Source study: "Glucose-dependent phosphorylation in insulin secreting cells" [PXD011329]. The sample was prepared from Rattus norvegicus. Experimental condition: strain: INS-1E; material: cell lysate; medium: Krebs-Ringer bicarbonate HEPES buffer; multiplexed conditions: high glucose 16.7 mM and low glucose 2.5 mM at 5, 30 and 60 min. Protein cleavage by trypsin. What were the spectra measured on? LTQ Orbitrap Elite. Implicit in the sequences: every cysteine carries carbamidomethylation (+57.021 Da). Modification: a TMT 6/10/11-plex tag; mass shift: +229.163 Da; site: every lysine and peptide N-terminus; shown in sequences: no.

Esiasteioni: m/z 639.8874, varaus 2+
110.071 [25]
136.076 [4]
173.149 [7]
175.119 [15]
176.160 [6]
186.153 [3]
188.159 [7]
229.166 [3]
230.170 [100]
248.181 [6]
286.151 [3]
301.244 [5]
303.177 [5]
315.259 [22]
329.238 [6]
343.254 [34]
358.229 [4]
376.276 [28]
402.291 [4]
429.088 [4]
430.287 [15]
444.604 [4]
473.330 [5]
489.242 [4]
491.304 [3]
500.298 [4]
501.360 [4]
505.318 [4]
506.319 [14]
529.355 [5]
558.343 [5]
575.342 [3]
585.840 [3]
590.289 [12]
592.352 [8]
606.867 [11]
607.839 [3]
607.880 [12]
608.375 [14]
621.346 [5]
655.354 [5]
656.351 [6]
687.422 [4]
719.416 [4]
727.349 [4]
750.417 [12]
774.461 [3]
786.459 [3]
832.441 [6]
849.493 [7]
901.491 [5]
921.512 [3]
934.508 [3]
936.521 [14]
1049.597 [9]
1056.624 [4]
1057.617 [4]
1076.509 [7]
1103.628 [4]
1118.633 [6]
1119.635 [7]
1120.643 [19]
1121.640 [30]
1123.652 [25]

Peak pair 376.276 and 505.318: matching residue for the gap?
Here the gap is 129.042, a match for glutamate (E) with its residue mass of 129.043.

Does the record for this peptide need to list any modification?
None.

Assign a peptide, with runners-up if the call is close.
LSVGTSEK (confidence 99%)

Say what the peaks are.
376.276 [y1], 505.318 [y2], 592.352 [y3], 750.417 [y5], 849.493 [y6], 936.521 [y7], 343.254 [b1], 430.287 [b2], 529.355 [b3], 687.422 [b5], 774.461 [b6], 315.259 [a1], 402.291 [a2], 501.360 [a3], 230.170 [whole tag]

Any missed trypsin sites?
Missed cleavages: none.

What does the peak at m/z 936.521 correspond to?
That peak, m/z 936.521, is y7: the last 7 residues (SVGTSEK), charge 1+.

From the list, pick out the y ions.
y1, y2, y3, y5, y6 and y7.